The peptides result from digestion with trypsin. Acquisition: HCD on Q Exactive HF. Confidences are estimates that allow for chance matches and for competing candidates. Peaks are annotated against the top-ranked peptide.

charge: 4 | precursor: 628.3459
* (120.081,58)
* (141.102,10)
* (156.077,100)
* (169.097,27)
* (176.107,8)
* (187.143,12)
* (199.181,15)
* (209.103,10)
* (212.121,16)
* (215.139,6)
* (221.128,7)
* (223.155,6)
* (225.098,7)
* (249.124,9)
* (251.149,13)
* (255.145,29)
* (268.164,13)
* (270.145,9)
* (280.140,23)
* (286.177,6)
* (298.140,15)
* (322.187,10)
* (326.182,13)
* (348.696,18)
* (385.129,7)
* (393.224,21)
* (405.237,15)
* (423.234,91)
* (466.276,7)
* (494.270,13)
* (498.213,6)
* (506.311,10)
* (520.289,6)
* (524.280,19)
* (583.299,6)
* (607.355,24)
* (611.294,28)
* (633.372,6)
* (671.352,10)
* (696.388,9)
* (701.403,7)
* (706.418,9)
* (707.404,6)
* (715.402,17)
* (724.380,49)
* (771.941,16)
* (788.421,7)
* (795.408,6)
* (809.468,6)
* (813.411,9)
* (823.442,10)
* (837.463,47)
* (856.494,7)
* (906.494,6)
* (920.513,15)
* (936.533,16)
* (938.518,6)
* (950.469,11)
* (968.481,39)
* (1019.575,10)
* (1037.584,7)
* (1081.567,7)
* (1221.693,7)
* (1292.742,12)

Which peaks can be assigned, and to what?
- 120.081: immonium F
- 141.102: internal-PA-CO
- 156.077: y1
- 169.097: internal-PA
- 187.143: internal-TL-CO
- 199.181: a2
- 209.103: internal-AH
- 212.121: y4²⁺
- 215.139: internal-TL
- 221.128: internal-FT-CO
- 223.155: internal-HL-CO
- 225.098: internal-SH
- 249.124: internal-FT
- 251.149: internal-HL
- 255.145: y2
- 268.164: internal-PAV
- 270.145: internal-TPA
- 280.140: internal-AAH
- 286.177: internal-TLA
- 298.140: internal-PAE
- 322.187: internal-AHL
- 326.182: y3
- 385.129: internal-SHC[+57.0215]
- 393.224: internal-LAAH
- 423.234: y4
- 498.213: internal-LSHC[+57.0215]
- 524.280: y5
- 583.299: a5
- 611.294: b5
- 671.352: y6
- 696.388: a6
- 715.402: b13²⁺
- 724.380: b6
- 771.941: b14²⁺
- 809.468: a7
- 837.463: b7
- 920.513: b17²⁺
- 936.533: b8
- 950.469: y9-H2O
- 968.481: y9
- 1019.575: b9-H2O
- 1037.584: b9
- 1081.567: y10
- 1221.693: b11
- 1292.742: b12

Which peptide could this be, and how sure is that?
LLSHC[+57.0215]LLVTLAAHLPAEFTPAVH
Conf.: 99%

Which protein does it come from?
Hemoglobin subunit alpha (HBA1, P69905), residues 101 to 123.

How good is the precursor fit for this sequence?
Expected m/z 628.3452; deviation +1.2 ppm.

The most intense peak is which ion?
At m/z 156.077: y1, corresponding to the last residue (H), charge 1+.

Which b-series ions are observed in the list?
b5, b6, b7, b8, b9, b11, b12, b13, b14 and b17.